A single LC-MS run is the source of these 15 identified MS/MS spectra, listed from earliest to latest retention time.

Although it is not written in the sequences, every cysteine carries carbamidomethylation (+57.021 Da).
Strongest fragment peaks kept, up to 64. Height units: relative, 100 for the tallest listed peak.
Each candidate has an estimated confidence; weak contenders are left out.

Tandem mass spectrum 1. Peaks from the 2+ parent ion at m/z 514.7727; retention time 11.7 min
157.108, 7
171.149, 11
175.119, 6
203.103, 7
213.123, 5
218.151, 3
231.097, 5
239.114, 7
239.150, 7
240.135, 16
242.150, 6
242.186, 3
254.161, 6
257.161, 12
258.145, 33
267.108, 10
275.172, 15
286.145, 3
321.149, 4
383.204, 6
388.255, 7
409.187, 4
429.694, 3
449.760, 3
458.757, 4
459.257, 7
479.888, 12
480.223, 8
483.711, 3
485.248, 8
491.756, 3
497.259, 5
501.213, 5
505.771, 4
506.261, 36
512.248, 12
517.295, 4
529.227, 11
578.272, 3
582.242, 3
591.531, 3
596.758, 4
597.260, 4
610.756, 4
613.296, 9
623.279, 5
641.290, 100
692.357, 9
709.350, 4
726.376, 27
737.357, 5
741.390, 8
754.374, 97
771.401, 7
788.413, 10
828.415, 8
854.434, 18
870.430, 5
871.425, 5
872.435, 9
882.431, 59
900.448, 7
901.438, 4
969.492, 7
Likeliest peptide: RPEEEIQK
Posterior probability: 99%
Runners-up: -
Mods: none | Monoisotopic mass: 1027.5298 Da | Precursor mass error: +1.0 ppm | Explained intensity: 64% | Measured neutral mass: 1027.531 Da
Peak identities:
- y2, 275.172
- y3, 388.255
- y4, 517.295
- y7, 872.435
- b2, 254.161
- b3, 383.204
- b4, 512.248
- b5, 641.290
- b5++, 321.149
- b6, 754.374
- b7, 882.431
- y2-H2O, 257.161
- y2-NH3, 258.145
- y7-H2O, 854.434
- b5-H2O, 623.279
- b6-NH3, 737.357
- a5, 613.296
- a6, 726.376
- precursor-H2O++, 505.771
- precursor-NH3++, 506.261
- internal IQ, 242.150

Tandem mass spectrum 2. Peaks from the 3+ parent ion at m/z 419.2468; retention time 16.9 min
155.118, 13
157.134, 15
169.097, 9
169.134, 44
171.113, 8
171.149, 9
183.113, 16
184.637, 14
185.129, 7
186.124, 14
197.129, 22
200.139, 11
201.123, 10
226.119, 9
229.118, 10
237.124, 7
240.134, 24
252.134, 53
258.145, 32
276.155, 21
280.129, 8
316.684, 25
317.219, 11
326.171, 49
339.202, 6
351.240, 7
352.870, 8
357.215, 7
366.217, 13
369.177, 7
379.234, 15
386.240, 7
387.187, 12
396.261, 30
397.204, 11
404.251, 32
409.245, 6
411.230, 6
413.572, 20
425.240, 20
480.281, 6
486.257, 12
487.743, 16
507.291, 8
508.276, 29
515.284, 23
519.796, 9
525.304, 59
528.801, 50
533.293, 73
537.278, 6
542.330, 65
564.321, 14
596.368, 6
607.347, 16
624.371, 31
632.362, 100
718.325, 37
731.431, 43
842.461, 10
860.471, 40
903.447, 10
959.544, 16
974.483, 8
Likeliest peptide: KAPVEVVEKEK
Posterior probability: 99%
Runners-up: -
Mods: none | Monoisotopic mass: 1254.7184 Da | Precursor mass error: +0.2 ppm | Explained intensity: 71% | Measured neutral mass: 1254.719 Da
Peak identities:
- y2, 276.155
- y3, 404.251
- y4, 533.293
- y5, 632.362
- y5++, 316.684
- y6, 731.431
- y6++, 366.217
- y7, 860.471
- y8, 959.544
- y9++, 528.801
- y9+++, 352.870
- y10++, 564.321
- b2, 200.139
- b4, 396.261
- b5, 525.304
- b6, 624.371
- y2-H2O, 258.145
- y3-H2O, 386.240
- y4-H2O, 515.284
- y6-H2O++, 357.215
- y7-H2O, 842.461
- y9-H2O++, 519.796
- b2-NH3, 183.113
- b4-NH3, 379.234
- b5-H2O, 507.291
- b5-NH3, 508.276
- b6-NH3, 607.347
- precursor-NH3+++, 413.572
- internal AP, 169.097
- internal PV-CO, 169.134
- internal PV, 197.129
- internal VE-CO, 201.123
- internal VE, 229.118
- internal PVE, 326.171
- internal EKE-H2O, 369.177
- internal EKE, 387.187
- internal PVEV, 425.240
- internal VEKE, 486.257

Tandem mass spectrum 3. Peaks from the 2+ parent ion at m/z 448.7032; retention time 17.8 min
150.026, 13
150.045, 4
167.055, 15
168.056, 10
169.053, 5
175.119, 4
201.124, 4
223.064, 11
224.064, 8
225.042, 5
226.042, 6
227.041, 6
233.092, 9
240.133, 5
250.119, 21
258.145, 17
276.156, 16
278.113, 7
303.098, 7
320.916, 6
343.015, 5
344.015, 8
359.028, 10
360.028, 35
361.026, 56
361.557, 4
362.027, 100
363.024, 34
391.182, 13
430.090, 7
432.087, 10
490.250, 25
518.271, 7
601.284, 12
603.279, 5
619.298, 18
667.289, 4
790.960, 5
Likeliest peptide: NYEVDEK
Posterior probability: 98%
Runners-up: -
Mods: none | Monoisotopic mass: 895.3923 Da | Precursor mass error: -0.5 ppm | Explained intensity: 24% | Measured neutral mass: 895.392 Da
Peak identities:
- y2, 276.156
- y3, 391.182
- y4, 490.250
- y5, 619.298
- b2, 278.113
- y2-H2O, 258.145
- y5-H2O, 601.284
- a2, 250.119

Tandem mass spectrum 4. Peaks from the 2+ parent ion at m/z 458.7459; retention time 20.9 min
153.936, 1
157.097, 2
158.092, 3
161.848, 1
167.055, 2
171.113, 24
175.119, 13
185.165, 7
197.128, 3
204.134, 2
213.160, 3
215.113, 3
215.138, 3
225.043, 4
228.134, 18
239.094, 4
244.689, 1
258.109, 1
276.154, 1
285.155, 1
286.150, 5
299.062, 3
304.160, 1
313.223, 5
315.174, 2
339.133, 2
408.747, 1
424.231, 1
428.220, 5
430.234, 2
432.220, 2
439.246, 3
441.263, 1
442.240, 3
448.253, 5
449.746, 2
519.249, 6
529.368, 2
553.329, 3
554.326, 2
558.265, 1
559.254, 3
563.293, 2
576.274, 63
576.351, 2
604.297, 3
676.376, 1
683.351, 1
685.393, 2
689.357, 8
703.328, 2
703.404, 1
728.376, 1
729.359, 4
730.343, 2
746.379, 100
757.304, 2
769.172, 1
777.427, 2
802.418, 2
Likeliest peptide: AVGIGSQER
Posterior probability: 99%
Runners-up: -
Mods: none | Monoisotopic mass: 915.4774 Da | Precursor mass error: -0.2 ppm | Explained intensity: 70% | Measured neutral mass: 915.477 Da
Peak identities:
- y1, 175.119
- y2, 304.160
- y3, 432.220
- y4, 519.249
- y5, 576.274
- y6, 689.357
- y7, 746.379
- b2, 171.113
- b3, 228.134
- y1-NH3, 158.092
- y2-H2O, 286.150
- y5-H2O, 558.265
- y7-NH3, 729.359
- internal VG, 157.097
- internal QE, 258.109

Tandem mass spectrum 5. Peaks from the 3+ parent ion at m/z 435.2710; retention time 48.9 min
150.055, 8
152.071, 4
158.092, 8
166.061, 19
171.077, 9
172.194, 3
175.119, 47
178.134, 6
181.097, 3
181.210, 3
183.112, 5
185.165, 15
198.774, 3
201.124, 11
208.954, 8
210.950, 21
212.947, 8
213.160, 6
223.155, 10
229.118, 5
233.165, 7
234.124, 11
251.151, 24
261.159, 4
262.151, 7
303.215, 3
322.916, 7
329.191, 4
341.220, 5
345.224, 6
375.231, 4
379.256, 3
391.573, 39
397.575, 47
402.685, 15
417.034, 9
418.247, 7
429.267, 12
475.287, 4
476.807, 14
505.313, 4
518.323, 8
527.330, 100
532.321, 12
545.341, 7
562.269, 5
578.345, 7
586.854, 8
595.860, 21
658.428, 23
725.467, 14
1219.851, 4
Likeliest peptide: IHTARPAIVIGR
Posterior probability: 99%
Runners-up: -
Mods: none | Monoisotopic mass: 1302.7884 Da | Precursor mass error: +2.1 ppm | Explained intensity: 53% | Measured neutral mass: 1302.791 Da
Peak identities:
- y1, 175.119
- y3, 345.224
- y7, 725.467
- y9++, 476.807
- y10++, 527.330
- y11++, 595.860
- y11+++, 397.575
- b2, 251.151
- y1-NH3, 158.092
- y10-H2O++, 518.323
- y11-H2O++, 586.854
- a2, 223.155
- precursor-H2O+++, 429.267
- internal IV-CO, 185.165
- internal IV, 213.160
- internal TAR, 329.191

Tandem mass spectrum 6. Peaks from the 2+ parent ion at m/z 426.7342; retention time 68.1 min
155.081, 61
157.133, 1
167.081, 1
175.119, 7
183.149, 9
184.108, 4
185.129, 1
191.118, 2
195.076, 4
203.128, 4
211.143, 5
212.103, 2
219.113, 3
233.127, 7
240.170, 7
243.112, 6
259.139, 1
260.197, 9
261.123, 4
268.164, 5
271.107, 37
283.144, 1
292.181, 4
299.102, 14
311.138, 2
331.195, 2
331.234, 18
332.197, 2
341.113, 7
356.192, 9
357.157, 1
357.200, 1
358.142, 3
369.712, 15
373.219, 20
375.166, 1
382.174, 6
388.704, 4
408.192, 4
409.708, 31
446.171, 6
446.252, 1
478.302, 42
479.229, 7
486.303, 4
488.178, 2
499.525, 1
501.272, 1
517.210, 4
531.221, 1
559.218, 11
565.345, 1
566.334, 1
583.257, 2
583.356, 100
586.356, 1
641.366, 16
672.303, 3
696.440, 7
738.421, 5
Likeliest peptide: NPYFAIK
Posterior probability: 99%
Runners-up: -
Mods: none | Monoisotopic mass: 851.4541 Da | Precursor mass error: -0.3 ppm | Explained intensity: 26% | Measured neutral mass: 851.454 Da
Peak identities:
- y2, 260.197
- y3, 331.234
- y4, 478.302
- y5, 641.366
- y6, 738.421
- y6++, 369.712
- b2, 212.103
- b3, 375.166
- b2-NH3, 195.076
- b3-H2O, 357.157
- b3-NH3, 358.142
- a2, 184.108
- internal FAI, 332.197
- internal YFA, 382.174
- internal PYF, 408.192
- internal PYFA, 479.229
Further peaks fit a co-eluting peptide: GPIPLPTR, charge 2, m/z 425.76; its peaks: b2 155.081, y1 175.119, b3 268.164, y3 373.219, y4 486.303, y5 583.356, y6 696.440

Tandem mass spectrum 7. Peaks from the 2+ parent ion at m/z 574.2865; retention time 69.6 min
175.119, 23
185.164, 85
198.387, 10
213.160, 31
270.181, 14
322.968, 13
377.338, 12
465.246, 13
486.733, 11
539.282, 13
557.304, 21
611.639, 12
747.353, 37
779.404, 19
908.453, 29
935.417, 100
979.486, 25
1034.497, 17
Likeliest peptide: LVGMGEDIEGK
Posterior probability: 90%
Runners-up: -
Mods: none | Monoisotopic mass: 1146.5591 Da | Precursor mass error: -0.5 ppm | Explained intensity: 58% | Measured neutral mass: 1146.558 Da
Peak identities:
- y7, 747.353
- y9, 935.417
- y10, 1034.497
- b2, 213.160
- b3, 270.181
- a2, 185.164

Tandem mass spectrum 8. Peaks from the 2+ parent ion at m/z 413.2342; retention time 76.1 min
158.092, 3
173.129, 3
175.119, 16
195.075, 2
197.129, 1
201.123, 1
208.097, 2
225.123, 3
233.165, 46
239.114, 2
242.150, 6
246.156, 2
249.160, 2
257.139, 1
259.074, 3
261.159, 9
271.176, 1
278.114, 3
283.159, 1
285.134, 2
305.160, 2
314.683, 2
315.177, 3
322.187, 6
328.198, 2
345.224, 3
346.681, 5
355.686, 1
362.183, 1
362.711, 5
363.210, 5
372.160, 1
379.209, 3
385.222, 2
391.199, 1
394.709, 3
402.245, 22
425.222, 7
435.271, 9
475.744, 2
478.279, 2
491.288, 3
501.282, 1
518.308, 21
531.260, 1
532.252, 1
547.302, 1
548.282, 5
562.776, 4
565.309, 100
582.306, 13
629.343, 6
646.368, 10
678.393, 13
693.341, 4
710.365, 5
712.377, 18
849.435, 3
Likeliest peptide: FLYGGLR
Posterior probability: 99%
Runners-up: -
Mods: none | Monoisotopic mass: 824.4545 Da | Precursor mass error: -0.8 ppm | Explained intensity: 56% | Measured neutral mass: 824.454 Da
Peak identities:
- y1, 175.119
- y3, 345.224
- y4, 402.245
- y5, 565.309
- y5++, 283.159
- y6, 678.393
- b2, 261.159
- y1-NH3, 158.092
- y2-NH3, 271.176
- y3-NH3, 328.198
- y4-NH3, 385.222
- y5-NH3, 548.282
- a2, 233.165
- internal YGG, 278.114
- internal LYGG, 391.199

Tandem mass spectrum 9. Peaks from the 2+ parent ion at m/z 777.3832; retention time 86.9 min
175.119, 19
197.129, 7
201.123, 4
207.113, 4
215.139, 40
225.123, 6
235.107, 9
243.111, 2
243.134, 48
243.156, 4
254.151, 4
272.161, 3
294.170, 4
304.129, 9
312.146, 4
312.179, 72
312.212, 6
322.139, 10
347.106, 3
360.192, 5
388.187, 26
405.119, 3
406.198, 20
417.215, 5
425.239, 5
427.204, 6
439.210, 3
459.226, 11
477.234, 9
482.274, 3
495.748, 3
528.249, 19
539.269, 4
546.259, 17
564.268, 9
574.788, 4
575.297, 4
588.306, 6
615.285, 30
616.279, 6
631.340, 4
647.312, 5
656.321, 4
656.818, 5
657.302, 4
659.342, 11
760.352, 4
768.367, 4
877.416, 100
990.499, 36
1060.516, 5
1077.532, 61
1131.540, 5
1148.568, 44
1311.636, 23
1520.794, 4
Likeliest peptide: ELYASIVYSTDHR
Posterior probability: 99%
Runners-up: -
Mods: none | Monoisotopic mass: 1552.7522 Da | Precursor mass error: -0.2 ppm | Explained intensity: 88% | Measured neutral mass: 1552.752 Da
Peak identities:
- y1, 175.119
- y2, 312.179
- y3, 427.204
- y4, 528.249
- y5, 615.285
- y7, 877.416
- y7++, 439.210
- y8, 990.499
- y9, 1077.532
- y9++, 539.269
- y10, 1148.568
- y10++, 574.788
- y11, 1311.636
- y11++, 656.321
- b2, 243.134
- b3, 406.198
- b4, 477.234
- b5, 564.268
- y2-H2O, 294.170
- y10-NH3, 1131.540
- y11-H2O++, 647.312
- b2-H2O, 225.123
- b3-H2O, 388.187
- b4-H2O, 459.226
- b5-H2O, 546.259
- b6-H2O, 659.342
- a2, 215.139
- internal SI, 201.123
- internal YA-CO, 207.113
- internal YA, 235.107
- internal ASI-H2O, 254.151
- internal ASI, 272.161
- internal YAS-H2O, 304.129
- internal YAS, 322.139
- y11++ iso1, 656.818

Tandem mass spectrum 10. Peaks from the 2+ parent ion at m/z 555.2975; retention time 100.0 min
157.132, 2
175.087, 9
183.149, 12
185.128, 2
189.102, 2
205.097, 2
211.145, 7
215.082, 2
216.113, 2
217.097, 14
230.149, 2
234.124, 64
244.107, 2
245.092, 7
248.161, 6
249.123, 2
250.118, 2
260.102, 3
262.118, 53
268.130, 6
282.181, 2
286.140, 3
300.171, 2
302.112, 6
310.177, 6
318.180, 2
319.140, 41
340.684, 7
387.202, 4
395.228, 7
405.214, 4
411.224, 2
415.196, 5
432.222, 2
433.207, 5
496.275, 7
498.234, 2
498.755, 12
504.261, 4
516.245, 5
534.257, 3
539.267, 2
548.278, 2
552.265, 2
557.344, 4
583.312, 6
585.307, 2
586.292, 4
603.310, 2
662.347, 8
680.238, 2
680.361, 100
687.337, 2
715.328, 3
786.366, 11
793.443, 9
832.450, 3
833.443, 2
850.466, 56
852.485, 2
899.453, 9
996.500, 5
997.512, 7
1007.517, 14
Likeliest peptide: IPLAEFEYK
Posterior probability: 90%
Runners-up: -
Mods: none | Monoisotopic mass: 1108.5805 Da | Precursor mass error: -0.0 ppm | Explained intensity: 12% | Measured neutral mass: 1108.580 Da
Peak identities:
- y2, 310.177
- y4, 586.292
- y5, 715.328
- y6, 786.366
- y7, 899.453
- y8, 996.500
- y8++, 498.755
- b2, 211.145
- a2, 183.149

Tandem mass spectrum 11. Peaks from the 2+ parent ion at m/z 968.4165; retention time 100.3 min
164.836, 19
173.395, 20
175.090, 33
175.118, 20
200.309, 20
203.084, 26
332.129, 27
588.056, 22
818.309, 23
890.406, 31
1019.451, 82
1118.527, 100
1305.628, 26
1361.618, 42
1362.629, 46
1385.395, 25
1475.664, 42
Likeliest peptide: MAEENGWVEEEEEQVK
Posterior probability: 90%
Runners-up: -
Mods: none | Monoisotopic mass: 1934.8204 Da | Precursor mass error: -1.0 ppm | Explained intensity: 75% | Measured neutral mass: 1934.818 Da
Peak identities:
- y7, 890.406
- y8, 1019.451
- y9, 1118.527
- y11, 1361.618
- y12, 1475.664
- b2, 203.084
- b3, 332.129
- b7, 818.309
- a2, 175.090
- y11 iso1, 1362.629

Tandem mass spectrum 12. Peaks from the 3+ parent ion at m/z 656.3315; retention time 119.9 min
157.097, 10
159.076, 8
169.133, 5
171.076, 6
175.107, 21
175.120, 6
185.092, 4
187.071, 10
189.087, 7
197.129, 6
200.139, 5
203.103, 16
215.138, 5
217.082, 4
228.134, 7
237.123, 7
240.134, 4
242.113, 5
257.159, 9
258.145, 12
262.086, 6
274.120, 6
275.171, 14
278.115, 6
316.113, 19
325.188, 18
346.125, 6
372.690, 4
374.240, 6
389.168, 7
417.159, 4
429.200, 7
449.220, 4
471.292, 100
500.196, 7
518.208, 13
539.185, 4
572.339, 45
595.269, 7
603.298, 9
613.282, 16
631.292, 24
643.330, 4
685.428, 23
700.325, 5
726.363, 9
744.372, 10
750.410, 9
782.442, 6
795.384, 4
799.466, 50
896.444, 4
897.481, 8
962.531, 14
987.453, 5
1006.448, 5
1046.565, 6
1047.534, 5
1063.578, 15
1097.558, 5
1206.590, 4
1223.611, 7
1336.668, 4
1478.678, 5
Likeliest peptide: TTGEEILCTYNLTPVQK
Posterior probability: 99%
Runners-up: -
Mods: only the fixed ones | Monoisotopic mass: 1965.9717 Da | Precursor mass error: +0.5 ppm | Explained intensity: 81% | Measured neutral mass: 1965.973 Da
Peak identities:
- y2, 275.171
- y3, 374.240
- y4, 471.292
- y5, 572.339
- y6, 685.428
- y7, 799.466
- y8, 962.531
- y9, 1063.578
- y10, 1223.611
- b2, 203.103
- b4, 389.168
- b5, 518.208
- b6, 631.292
- b7, 744.372
- y2-H2O, 257.159
- y2-NH3, 258.145
- y7-NH3, 782.442
- y10-NH3, 1206.590
- y10-H2O++, 603.298
- b2-H2O, 185.092
- b3-H2O, 242.113
- b5-H2O, 500.196
- b6-H2O, 613.282
- b7-H2O, 726.363
- b9-H2O, 987.453
- b13-H2O, 1478.678
- a2, 175.107
- internal TG, 159.076
- internal PV-CO, 169.133
- internal GE, 187.071
- internal PV, 197.129
- internal NL-CO, 200.139
- internal LT, 215.138
- internal NL, 228.134
- internal CT, 262.086
- internal LC, 274.120
- internal YN, 278.115
- internal GEE, 316.113
- internal PVQ, 325.188
- internal GEEI, 429.200
Further peaks fit a co-eluting peptide: SEEAFGLEYLR, charge 2, m/z 657.32; its peaks: y1 175.120, b2 217.082, b3 346.125, b4 417.159, y6 750.410, y7 897.481, y9 1097.558

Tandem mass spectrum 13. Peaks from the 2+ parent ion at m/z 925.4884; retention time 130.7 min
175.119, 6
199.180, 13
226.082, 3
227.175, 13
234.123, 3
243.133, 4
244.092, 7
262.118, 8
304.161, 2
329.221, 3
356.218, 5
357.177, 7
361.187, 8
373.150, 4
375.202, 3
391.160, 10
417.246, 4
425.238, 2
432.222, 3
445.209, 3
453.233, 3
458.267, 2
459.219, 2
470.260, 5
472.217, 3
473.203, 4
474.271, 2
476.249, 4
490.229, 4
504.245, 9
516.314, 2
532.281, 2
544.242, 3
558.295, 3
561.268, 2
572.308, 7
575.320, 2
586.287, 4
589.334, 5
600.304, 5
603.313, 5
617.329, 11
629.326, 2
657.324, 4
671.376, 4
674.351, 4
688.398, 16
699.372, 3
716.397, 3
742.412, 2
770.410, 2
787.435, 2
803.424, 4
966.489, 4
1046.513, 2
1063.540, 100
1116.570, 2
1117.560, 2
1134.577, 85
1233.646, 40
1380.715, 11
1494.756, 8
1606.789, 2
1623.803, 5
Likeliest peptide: ILENFVAPYDATVIER
Posterior probability: 99%
Runners-up: -
Mods: none | Monoisotopic mass: 1848.9622 Da | Precursor mass error: +0.0 ppm | Explained intensity: 86% | Measured neutral mass: 1848.962 Da
Peak identities:
- y1, 175.119
- y2, 304.161
- y3, 417.246
- y4, 516.314
- y6, 688.398
- y7, 803.424
- y8, 966.489
- y9, 1063.540
- y10, 1134.577
- y11, 1233.646
- y12, 1380.715
- y13, 1494.756
- y14, 1623.803
- b2, 227.175
- b3, 356.218
- b4, 470.260
- b5, 617.329
- b6, 716.397
- b7, 787.435
- y6-NH3, 671.376
- y9-NH3, 1046.513
- y10-H2O, 1116.570
- y10-NH3, 1117.560
- b4-NH3, 453.233
- b5-NH3, 600.304
- b6-NH3, 699.372
- b7-NH3, 770.410
- a2, 199.180
- a5, 589.334
- internal EN-H2O, 226.082
- internal NF-CO, 234.123
- internal LE, 243.133
- internal EN, 244.092
- internal NF, 262.118
- internal LEN, 357.177
- internal NFV, 361.187
- internal ENF-H2O, 373.150
- internal ENF, 391.160
- internal NFVA, 432.222
- internal ENFV, 490.229
- internal LENF, 504.245

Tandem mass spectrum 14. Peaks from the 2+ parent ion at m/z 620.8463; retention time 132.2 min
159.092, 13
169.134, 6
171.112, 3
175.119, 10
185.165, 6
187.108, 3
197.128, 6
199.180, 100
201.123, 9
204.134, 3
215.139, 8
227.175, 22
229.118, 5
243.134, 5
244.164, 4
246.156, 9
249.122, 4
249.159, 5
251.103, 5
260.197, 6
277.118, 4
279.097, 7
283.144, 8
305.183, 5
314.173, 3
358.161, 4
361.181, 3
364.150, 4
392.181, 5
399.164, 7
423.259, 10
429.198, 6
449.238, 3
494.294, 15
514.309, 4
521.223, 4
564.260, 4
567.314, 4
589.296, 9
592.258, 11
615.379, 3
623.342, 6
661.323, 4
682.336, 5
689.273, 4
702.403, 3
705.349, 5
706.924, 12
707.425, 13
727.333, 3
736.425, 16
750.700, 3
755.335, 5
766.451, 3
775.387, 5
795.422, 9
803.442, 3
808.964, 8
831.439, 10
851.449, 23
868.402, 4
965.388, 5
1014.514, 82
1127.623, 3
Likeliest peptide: LIYDLEAYLK
Posterior probability: 99%
Runners-up: -
Mods: none | Monoisotopic mass: 1239.6751 Da | Precursor mass error: +2.4 ppm | Explained intensity: 58% | Measured neutral mass: 1239.678 Da
Peak identities:
- y2, 260.197
- y3, 423.259
- y4, 494.294
- y5, 623.342
- y6, 736.425
- y7, 851.449
- y8, 1014.514
- b2, 227.175
- a2, 199.180
- internal DL-CO, 201.123
- internal LE-CO, 215.139
- internal DL, 229.118
- internal LE, 243.134
- internal YD-CO, 251.103
- internal YD, 279.097
- internal LEA, 314.173
- internal DLE, 358.161
- internal EAY, 364.150
- internal IYD, 392.181
- internal DLEA, 429.198
- internal YDLE, 521.223
Further peaks fit a co-eluting peptide: MHDGFTFEVLDVYTGK, charge 3, m/z 620.29; its peaks: y2 204.134, y3 305.183, y5 567.314, y6 682.336, b6 689.273, y7 795.422, b8 965.388

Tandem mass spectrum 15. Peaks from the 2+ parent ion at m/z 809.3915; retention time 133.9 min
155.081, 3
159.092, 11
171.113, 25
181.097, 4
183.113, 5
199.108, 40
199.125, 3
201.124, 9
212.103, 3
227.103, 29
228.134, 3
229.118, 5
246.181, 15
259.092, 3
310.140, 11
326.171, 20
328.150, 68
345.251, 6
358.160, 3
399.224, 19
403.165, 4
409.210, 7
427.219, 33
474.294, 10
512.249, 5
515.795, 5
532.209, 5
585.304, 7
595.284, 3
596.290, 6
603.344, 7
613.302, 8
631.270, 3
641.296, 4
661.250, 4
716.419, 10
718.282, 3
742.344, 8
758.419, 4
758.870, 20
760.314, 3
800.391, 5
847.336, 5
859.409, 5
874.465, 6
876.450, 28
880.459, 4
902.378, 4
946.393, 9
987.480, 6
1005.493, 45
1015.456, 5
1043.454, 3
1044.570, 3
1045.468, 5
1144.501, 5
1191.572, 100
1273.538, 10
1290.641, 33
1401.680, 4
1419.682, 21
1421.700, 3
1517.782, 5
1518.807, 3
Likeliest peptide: TPEVWECLEEVVK
Posterior probability: 99%
Runners-up: -
Mods: only the fixed ones | Monoisotopic mass: 1616.7756 Da | Precursor mass error: -4.4 ppm | Explained intensity: 87% | Measured neutral mass: 1616.768 Da
Peak identities:
- y2, 246.181
- y3, 345.251
- y4, 474.294
- y6, 716.419
- y7, 876.450
- y8, 1005.493
- y9, 1191.572
- y9++, 596.290
- y10, 1290.641
- y11, 1419.682
- y12++, 758.870
- b2, 199.108
- b3, 328.150
- b4, 427.219
- b5, 613.302
- b6, 742.344
- b7, 902.378
- b8, 1015.456
- b9, 1144.501
- b10, 1273.538
- y8-H2O, 987.480
- y11-H2O, 1401.680
- b2-H2O, 181.097
- b3-H2O, 310.140
- b4-H2O, 409.210
- b5-H2O, 595.284
- a2, 171.113
- a4, 399.224
- a5, 585.304
- precursor-H2O++, 800.391
- internal EV-CO, 201.124
- internal PE, 227.103
- internal EV, 229.118
- internal EE, 259.092
- internal PEV, 326.171
- internal EEV, 358.160
- internal ECL, 403.165
- internal PEVW, 512.249
- internal ECLE, 532.209
- internal PEVWE, 641.296
- W immonium, 159.092

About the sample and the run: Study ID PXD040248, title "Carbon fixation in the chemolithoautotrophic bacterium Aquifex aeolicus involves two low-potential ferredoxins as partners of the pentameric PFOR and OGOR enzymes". Organism: Aquifex aeolicus. Sample conditions: strain: VF5; material: cells; medium: SME mineral medium with H2/CO2 and thiosulfate; time: late exponential phase; extract: soluble fraction. Enzyme: trypsin. The measurements used Q Exactive as the mass spectrometer and HCD for fragmentation.